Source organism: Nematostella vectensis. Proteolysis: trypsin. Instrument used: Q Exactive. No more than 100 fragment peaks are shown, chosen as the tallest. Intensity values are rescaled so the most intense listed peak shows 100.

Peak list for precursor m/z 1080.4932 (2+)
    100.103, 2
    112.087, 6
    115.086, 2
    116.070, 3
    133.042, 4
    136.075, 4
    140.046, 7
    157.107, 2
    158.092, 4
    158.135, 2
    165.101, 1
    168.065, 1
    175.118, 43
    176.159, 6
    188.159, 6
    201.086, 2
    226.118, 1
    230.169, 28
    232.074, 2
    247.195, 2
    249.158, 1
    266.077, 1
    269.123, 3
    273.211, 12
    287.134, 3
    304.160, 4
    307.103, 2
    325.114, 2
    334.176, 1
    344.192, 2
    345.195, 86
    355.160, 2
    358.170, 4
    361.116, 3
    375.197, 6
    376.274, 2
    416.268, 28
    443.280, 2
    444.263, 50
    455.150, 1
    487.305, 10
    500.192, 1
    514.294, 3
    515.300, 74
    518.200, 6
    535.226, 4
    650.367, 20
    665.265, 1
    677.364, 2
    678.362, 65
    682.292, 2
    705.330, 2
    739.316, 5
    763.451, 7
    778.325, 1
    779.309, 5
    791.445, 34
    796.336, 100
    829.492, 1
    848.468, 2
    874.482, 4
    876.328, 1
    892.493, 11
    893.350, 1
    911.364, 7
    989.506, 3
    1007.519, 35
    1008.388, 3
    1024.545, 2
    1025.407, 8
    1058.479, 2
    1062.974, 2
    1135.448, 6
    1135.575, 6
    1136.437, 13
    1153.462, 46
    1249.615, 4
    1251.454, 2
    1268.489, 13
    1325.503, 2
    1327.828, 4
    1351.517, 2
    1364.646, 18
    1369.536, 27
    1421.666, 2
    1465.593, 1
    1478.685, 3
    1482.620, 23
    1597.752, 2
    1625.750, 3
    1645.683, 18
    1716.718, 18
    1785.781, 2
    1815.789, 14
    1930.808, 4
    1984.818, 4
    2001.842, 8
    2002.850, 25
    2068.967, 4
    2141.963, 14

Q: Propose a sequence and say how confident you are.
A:
- [+229.1629]-DVAYLTDQNDGGFC[+57.0215]AER, 99%

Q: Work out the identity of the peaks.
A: 175.118 is y(1)+ +R | 304.160 is y(2)+ +E | 375.197 is y(3)+ +A | 535.226 is y(4)+ +C[+57.0215] | 682.292 is y(5)+ +F | 739.316 is y(6)+ +G | 796.336 is y(7)+ +G | 911.364 is y(8)+ +D | 1025.407 is y(9)+ +N | 1153.462 is y(10)+ +Q | 1268.489 is y(11)+ +D | 1369.536 is y(12)+ +T | 1482.620 is y(13)+ +L | 1645.683 is y(14)+ +Y | 1716.718 is y(15)+ +A | 1815.789 is y(16)+ +V | 345.195 is b(1)+ +[+229.1629]-D | 444.263 is b(2)+ +V | 515.300 is b(3)+ +A | 678.362 is b(4)+ +Y | 791.445 is b(5)+ +L | 892.493 is b(6)+ +T | 1007.519 is b(7)+ +D | 1135.575 is b(8)+ +Q | 1249.615 is b(9)+ +N | 1364.646 is b(10)+ +D | 1421.666 is b(11)+ +G | 1478.685 is b(12)+ +G | 1625.750 is b(13)+ +F | 1785.781 is b(14)+ +C[+57.0215] | 157.107 is y(1)-H2O+ | 158.092 is y(1)-NH3+ | 287.134 is y(2)-NH3+ | 358.170 is y(3)-NH3+ | 518.200 is y(4)-NH3+ | 665.265 is y(5)-NH3+ | 778.325 is y(7)-H2O+ | 779.309 is y(7)-NH3+ | 893.350 is y(8)-H2O+ | 1135.448 is y(10)-H2O+ | 1136.437 is y(10)-NH3+ | 1251.454 is y(11)-NH3+ | 1351.517 is y(12)-H2O+ | 1465.593 is y(13)-NH3+ | 874.482 is b(6)-H2O+ | 989.506 is b(7)-H2O+ | 416.268 is a(2)+ | 487.305 is a(3)+ | 650.367 is a(4)+ | 763.451 is a(5)+ | 1597.752 is a(13)+ | 201.086 is int AE | 232.074 is int C[+57.0215]A | 334.176 is int VAY | 361.116 is int C[+57.0215]AE | 112.087 is immonium R-NH3 | 133.042 is immonium C(cam) | 136.075 is immonium Y | 230.169 is whole tag

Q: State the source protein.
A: Chitin-binding type-2 domain-containing protein (NEMVEDRAFT_v1g180912, A7RQV4), residues 153 to 169.

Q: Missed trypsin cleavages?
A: None.